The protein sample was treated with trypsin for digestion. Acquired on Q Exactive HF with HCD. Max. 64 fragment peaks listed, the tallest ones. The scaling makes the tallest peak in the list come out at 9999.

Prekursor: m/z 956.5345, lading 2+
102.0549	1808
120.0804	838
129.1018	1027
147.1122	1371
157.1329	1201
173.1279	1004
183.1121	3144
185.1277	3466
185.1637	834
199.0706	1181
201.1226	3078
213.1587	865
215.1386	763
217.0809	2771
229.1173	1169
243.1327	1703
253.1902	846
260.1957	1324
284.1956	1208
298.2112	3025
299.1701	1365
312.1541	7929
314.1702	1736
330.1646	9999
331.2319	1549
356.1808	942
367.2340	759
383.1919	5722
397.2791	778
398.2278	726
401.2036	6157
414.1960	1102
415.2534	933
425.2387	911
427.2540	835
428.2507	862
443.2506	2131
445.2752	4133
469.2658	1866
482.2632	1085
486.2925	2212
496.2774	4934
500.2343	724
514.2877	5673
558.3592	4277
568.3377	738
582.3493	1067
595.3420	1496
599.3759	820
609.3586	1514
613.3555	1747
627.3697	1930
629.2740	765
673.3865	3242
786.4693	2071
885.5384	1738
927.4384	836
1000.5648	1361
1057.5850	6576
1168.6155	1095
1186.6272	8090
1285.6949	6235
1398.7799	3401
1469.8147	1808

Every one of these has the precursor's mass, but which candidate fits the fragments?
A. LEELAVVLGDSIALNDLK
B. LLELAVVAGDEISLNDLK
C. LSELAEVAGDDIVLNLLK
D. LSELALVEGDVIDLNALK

Option: D; peptide: LSELALVEGDVIDLNALK.

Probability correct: 0.99
What each peak is: 330.16: b3; 1186.63: y11; 312.15: b3-H2O; 1057.59: y10; 1285.69: y12; 401.20: int SELA; 514.29: b5; 496.28: b5-H2O; 558.36: y5; 445.28: y4; 185.13: int LA; 1398.78: y13; 673.39: y6; 183.11: b2-H2O; 201.12: b2; 298.21: int LAL; 217.08: int SE; 486.29: a5; 443.25: b4; 786.47: y7; 627.37: b6; 102.05: E immonium; 1469.81: y14; 885.54: y8; 314.17: int ELA; 243.13: int EL; 331.23: y3; 609.36: b6-H2O; 147.11: y1; 299.17: int LNA; 1000.56: y9; 260.20: y2; 284.20: int ALV; 157.13: int LA-CO; 199.07: int SE-H2O; 229.12: int VE; 414.20: int DLNA; 1168.62: y11-H2O; 129.10: y1-H2O; 173.13: a2; 415.25: a4; 425.24: b4-H2O; 213.16: int LV; 428.25: y4-NH3; 427.25: int ELAL; 185.16: int LV-CO; 599.38: a6; 397.28: int LALV; 215.14: int EL-CO